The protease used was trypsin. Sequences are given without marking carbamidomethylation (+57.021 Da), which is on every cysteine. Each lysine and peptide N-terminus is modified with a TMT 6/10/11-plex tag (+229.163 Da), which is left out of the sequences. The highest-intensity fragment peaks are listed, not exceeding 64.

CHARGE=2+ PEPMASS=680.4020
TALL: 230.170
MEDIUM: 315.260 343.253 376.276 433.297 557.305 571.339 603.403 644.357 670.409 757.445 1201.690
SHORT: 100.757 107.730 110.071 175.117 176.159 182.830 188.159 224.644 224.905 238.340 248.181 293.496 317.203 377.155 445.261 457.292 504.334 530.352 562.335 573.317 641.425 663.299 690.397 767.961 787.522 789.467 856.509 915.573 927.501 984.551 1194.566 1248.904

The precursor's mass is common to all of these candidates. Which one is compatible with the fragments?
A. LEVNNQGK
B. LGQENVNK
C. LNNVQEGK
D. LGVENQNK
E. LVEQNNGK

Answer: C

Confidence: confident
Fragment matches: 230.170 is tag ion | 315.260 is a1 | 343.253 is b1 | 376.276 is y1 | 433.297 is y2 | 457.292 is b2 | 562.335 is y3 | 571.339 is b3 | 670.409 is b4 | 690.397 is y4 | 789.467 is y5 | 927.501 is b6